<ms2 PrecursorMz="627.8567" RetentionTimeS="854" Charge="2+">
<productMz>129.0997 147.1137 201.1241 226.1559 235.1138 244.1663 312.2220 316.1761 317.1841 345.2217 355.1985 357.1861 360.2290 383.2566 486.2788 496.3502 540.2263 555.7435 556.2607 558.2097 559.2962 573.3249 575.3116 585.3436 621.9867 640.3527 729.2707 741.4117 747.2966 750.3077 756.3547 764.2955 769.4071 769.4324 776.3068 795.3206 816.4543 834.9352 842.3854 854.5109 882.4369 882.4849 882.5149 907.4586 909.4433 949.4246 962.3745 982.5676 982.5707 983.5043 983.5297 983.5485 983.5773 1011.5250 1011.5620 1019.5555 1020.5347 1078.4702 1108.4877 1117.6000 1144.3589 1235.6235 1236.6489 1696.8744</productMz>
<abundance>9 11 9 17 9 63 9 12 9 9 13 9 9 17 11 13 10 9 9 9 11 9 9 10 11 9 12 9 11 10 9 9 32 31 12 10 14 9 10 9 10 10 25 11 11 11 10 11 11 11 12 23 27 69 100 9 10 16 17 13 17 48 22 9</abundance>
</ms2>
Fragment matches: 147.1137 (y1+ +K), 244.1663 (y2+ +P), 769.4324 (b7+), 882.5149 (b8+ +L), 1011.5620 (b9+ +E), 226.1559 (y2-H2O+), 355.1985 (y3-H2O+)
Best candidate: LRADLAELEPK
Confidence in the match: fairly confident, 90%
Elemental formula: C55H95N15O18 | Precursor mass error: +0.7 ppm | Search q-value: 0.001 | Order not fixed by the main ion series: L1-E7

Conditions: Digest: trypsin. Mass spectrometer: Q Exactive HF.